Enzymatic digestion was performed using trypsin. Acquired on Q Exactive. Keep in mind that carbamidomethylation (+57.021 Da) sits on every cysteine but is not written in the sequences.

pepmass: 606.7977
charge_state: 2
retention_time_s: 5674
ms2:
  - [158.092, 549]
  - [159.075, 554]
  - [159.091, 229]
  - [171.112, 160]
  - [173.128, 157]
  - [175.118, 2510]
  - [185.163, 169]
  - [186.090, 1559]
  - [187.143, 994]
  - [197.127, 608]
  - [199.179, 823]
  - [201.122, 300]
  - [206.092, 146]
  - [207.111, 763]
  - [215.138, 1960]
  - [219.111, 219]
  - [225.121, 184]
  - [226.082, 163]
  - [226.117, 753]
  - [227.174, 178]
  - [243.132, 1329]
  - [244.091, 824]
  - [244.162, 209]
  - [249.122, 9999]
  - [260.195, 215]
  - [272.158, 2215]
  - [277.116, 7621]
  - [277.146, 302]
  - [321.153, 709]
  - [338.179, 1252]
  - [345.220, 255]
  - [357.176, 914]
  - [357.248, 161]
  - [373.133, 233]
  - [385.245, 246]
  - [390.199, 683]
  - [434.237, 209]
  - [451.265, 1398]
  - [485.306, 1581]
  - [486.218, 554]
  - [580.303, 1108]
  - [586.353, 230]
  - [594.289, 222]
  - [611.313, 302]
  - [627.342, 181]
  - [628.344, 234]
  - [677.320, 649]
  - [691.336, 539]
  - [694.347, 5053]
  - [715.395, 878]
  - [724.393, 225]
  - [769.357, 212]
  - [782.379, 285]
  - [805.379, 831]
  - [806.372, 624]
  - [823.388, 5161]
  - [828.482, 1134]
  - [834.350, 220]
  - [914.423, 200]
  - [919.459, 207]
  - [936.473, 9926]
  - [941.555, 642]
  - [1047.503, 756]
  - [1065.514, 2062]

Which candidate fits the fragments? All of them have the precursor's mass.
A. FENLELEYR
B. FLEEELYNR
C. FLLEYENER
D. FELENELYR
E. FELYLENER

Option D. Series b and y, matched ions: 6 for A, 5 for B, 2 for C, 10 for D and 6 for E.

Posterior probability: 99%
Fragment assignments:
mz,ion
175.12,y1
338.18,y2
451.27,y3
580.30,y4
694.35,y5
823.39,y6
936.47,y7
1065.51,y8
277.12,b2
390.20,b3
158.09,y1-NH3
321.15,y2-NH3
434.24,y3-NH3
677.32,y5-NH3
805.38,y6-H2O
1047.50,y8-H2O
249.12,a2
215.14,EL-CO internal
225.12,EL-H2O internal
226.08,EN-H2O internal
243.13,EL internal
244.09,EN internal
357.18,LEN internal
373.13,ENE internal
486.22,ELEN internal